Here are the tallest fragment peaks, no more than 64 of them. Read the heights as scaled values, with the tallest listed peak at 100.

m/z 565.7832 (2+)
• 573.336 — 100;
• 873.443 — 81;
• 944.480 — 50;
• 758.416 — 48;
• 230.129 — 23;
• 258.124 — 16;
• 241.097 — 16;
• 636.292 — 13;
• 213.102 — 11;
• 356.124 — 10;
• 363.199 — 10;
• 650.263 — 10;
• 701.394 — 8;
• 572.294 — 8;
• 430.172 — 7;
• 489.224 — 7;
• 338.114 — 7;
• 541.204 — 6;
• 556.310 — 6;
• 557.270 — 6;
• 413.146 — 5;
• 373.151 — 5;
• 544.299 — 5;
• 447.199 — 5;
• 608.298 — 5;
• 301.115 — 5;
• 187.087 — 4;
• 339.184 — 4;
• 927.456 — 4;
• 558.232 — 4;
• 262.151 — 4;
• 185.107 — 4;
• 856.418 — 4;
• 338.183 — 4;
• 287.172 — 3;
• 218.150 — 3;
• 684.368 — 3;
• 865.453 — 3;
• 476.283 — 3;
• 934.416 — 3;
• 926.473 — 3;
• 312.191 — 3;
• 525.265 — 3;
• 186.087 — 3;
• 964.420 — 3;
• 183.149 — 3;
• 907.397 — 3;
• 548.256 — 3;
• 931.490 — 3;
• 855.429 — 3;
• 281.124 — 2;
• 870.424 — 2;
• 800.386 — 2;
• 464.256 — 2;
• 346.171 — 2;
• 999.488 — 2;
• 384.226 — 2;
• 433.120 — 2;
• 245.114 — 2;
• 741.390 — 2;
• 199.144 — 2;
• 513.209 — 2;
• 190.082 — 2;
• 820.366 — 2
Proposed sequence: WADGQPITSR - 99%
PTMs: none; Formula: C49H75N15O16; Calculated mass: 1129.5516 Da; Explained intensity: 71%; Cleavages seen: 8 of 9; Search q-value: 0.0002; Source protein: Peptide ABC transporter, periplasmic peptide-binding protein (CT1632, Q8KBZ8); Neutral mass: 1129.552 Da; Residues the ladder does not order: S9-R10
What each peak is:
  186.087 internal-GQ
  230.129 a2
  258.124 b2
  262.151 y2
  287.172 y5 2+
  301.115 internal-DGQ
  312.191 internal-PIT
  346.171 y3-NH3
  363.199 y3
  373.151 b3
  430.172 b4
  476.283 y4
  541.204 b5-NH3
  556.310 y5-NH3
  557.270 precursor-NH3 2+
  558.232 b5
  573.336 y5
  684.368 y6-NH3
  701.394 y6
  741.390 y7-NH3
  758.416 y7
  855.429 y8-H2O
  856.418 y8-NH3
  873.443 y8
  926.473 y9-H2O
  927.456 y9-NH3
  944.480 y9

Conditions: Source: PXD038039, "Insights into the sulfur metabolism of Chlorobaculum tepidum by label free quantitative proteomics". Origin (species): Chlorobaculum tepidum TLS. Sample conditions: material: extracellular sulfur globules; time: 40 hours post incubation. Proteins were proteolysed with trypsin. Fragmentation type: HCD.